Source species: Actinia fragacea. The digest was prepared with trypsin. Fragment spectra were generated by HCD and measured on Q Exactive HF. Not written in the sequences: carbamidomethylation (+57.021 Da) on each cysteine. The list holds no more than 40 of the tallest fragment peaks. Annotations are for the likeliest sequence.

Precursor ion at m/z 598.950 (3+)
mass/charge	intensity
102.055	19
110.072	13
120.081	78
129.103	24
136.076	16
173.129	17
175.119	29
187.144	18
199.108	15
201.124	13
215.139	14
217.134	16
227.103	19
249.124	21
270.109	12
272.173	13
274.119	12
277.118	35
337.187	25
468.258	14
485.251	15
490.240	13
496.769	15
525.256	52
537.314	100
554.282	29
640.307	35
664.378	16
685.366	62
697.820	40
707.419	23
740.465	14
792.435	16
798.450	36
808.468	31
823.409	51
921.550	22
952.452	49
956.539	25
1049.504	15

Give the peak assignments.
175.119 y1 +R; 485.251 y3 +YF; 685.366 y5 +SL; 798.450 y6 +I; 468.258 y7(2+) +H; 496.769 y8(2+) +G; 554.282 y9(2+) +N[Deamidated]; 640.307 y11(2+) +GD; 697.820 y12(2+) +D; 270.109 b3-18; 102.055 a1; 110.072 Imm-H; 120.081 Imm-F; 136.076 Imm-Y

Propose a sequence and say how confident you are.
EGTLDGDN[Deamidated]GHISLYFR (confidence 99%)

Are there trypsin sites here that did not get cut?
Count: 0.

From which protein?
EGF and laminin G domain-containing protein-like (LOC116295432, A0A6P8HRT5, Actinia tenebrosa), residues 658 to 673.

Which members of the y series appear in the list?
y1, y3, y5, y6, y7, y8, y9, y11 and y12.